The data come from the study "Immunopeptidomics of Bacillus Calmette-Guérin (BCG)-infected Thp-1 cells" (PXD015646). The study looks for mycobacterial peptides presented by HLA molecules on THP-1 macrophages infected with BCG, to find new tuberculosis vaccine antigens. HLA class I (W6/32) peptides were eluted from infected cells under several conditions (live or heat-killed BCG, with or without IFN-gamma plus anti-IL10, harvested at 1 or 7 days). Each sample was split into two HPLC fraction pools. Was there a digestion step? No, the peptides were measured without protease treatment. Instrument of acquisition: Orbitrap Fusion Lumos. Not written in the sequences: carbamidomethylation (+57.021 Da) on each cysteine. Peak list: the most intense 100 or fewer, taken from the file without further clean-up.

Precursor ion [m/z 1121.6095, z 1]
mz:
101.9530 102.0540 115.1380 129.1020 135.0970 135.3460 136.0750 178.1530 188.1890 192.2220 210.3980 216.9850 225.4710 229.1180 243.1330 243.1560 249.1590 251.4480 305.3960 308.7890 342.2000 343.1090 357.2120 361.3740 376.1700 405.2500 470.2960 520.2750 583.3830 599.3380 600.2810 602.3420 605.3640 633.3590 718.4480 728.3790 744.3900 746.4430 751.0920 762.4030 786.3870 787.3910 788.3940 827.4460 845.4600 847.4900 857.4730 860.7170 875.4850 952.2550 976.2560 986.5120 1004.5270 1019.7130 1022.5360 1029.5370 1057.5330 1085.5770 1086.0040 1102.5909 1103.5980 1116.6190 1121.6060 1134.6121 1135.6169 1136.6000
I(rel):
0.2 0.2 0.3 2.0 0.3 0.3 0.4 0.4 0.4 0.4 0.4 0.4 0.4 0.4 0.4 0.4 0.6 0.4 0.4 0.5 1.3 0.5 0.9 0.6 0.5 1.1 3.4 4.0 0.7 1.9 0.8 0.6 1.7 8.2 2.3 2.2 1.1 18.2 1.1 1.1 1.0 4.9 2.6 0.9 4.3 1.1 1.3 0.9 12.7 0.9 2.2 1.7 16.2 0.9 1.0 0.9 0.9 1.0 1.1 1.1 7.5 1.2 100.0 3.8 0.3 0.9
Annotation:
376.1700  y3
602.3420  y5
845.4600  y7
405.2500  b3
520.2750  b4
633.3590  b5
746.4430  b6
875.4850  b7
1004.5270  b8
229.1180  y2-18
827.4460  y7-18
857.4730  b7-18
986.5120  b8-18
249.1590  a2
605.3640  a5
718.4480  a6
847.4900  a7
1103.5980  precursor-18
1121.6060  precursor
243.1330  internal IE
342.2000  internal DLI
357.2120  internal LKD
470.2960  internal LKDL
102.0540  E immonium
136.0750  Y immonium
Possible sequences:
1) YLKDLIEEV, 0.99
Chemical formula: C52H84N10O17 | Monoisotopic mass: 1120.6016 Da | Intensity explained: 82% | Backbone bonds with an ion: 7 of 8 | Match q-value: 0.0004 | Neutral mass: 1120.602 Da | Order not shown by the fragments: Y1-L2